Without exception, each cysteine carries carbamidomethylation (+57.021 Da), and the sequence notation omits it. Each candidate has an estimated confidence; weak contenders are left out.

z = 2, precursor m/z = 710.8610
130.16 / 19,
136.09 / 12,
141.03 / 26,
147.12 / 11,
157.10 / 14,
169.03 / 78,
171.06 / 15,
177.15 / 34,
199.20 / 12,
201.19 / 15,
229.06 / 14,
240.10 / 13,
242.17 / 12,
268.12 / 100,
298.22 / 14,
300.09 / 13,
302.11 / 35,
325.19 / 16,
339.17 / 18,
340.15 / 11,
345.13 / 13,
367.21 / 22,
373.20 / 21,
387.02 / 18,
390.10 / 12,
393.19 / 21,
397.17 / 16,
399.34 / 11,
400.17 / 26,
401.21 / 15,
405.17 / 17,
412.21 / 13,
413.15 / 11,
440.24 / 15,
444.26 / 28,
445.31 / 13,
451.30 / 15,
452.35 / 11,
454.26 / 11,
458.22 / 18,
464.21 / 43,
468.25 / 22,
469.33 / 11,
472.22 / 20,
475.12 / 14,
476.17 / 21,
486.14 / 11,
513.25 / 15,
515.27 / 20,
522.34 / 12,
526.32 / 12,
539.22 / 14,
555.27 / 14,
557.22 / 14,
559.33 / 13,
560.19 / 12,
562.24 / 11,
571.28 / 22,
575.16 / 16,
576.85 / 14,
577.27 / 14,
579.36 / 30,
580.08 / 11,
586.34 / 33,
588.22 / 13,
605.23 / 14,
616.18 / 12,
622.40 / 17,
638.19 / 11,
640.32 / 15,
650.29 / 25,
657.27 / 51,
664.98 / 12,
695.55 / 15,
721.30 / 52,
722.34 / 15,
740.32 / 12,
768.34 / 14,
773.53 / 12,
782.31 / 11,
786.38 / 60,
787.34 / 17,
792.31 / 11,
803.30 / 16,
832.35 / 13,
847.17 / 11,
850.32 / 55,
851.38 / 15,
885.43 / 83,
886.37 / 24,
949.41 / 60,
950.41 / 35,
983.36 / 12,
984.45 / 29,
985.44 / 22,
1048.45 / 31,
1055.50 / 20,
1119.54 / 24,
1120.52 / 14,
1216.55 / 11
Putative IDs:
1. GFPAVVEAADAM(+15.99)VK [confident]
Mods: oxidation on M12 | Molecular formula: C63H101N15O20S | Calculated monoisotopic mass: 1419.7068 Da | Precursor mass error: +0.5 ppm | Explained intensity: 31% | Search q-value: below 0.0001 | Protein match: Carboxysome shell protein CcmK (ccmK, Q10XY1) | Protein positions: 12-25 | Protein's organism: Trichodesmium erythraeum | Precursor neutral mass: 1419.707 Da | Order taken from the database: G1-F2, M12-V13
Ions assigned: {"y1": 147.12, "a2": 177.15, "b3": 302.11, "a4": 345.13, "b4": 373.20, "y3": 393.19, "a5": 444.26, "b5-18": 454.26, "y4": 464.21, "b5": 472.22, "y5-17": 562.24, "b6": 571.28, "y5": 579.36, "y6": 650.29, "y7": 721.30, "y7 M+1": 722.34, "y8-18": 832.35, "y8": 850.32, "y8 M+1": 851.38, "y9": 949.41, "y9 M+1": 950.41, "y10": 1048.45, "y11": 1119.54, "y11 M+1": 1120.52, "y12": 1216.55}

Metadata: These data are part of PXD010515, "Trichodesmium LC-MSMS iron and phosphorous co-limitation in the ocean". Species sampled: Trichodesmium erythraeum IMS101. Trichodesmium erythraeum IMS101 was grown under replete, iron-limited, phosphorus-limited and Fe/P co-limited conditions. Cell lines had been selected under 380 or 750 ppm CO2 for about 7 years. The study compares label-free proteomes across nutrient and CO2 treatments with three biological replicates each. Recorded for this sample: strain: IMS101. The sample was digested using trypsin. Data were collected on Orbitrap Fusion. The fragment scans are low resolution (about ±0.5 m/z).